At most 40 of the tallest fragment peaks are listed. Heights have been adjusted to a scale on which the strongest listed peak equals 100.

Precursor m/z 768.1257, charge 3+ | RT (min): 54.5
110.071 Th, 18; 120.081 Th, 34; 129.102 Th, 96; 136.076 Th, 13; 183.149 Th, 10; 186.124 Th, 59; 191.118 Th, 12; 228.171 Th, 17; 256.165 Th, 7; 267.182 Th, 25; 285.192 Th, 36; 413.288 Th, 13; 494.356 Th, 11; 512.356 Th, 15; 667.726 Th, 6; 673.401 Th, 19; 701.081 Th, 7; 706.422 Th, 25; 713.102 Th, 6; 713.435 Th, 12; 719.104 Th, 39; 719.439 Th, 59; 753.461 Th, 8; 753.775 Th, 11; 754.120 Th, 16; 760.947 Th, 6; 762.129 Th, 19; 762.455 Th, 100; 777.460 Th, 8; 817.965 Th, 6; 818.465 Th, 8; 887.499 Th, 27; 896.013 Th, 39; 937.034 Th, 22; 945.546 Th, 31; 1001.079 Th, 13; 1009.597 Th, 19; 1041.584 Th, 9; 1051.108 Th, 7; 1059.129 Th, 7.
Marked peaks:
y7	777.460
y14 2+	760.947
y15 2+	817.965
y17 2+	896.013
y18 2+	945.546
y19 2+	1009.597
y19 3+	673.401
y20 2+	1059.129
y20 3+	706.422
b2	186.124
b3	285.192
b4	413.288
b5	512.356
y17-NH3 2+	887.499
y18-NH3 2+	937.034
y19-NH3 2+	1001.079
b3-H2O	267.182
prec-H2O 3+	762.129
prec-NH3 3+	762.455
int. KV	228.171
int. VGV	256.165
imm F	120.081
y15 2+ iso1	818.465
Top candidate: GKVKVGVNGFGRIGRLVTRAAF
Assignment confidence: highly likely, 90%
Not ruled out: none found
Chemical formula: C104H176N34O25 | Calculated mass: 2301.3546 Da | Mass error: +0.3 ppm | Intensity explained: 62% | Bond coverage: 7 of 21 | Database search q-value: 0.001 | Protein match: Glyceraldehyde-3-phosphate dehydrogenase (GAPDH, P04406) | Residues: 2-23 | Species: Homo sapiens

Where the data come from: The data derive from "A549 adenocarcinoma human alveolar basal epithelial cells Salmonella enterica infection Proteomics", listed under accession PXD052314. Organisms in this study: Escherichia coli and Homo sapiens. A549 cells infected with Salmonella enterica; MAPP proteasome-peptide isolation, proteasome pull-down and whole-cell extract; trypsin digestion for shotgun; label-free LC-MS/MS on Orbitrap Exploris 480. Conditions of this sample: strain: A549; material: cells. Data were acquired on peptides that had not been treated with a protease. Acquisition: HCD on Orbitrap Exploris 480.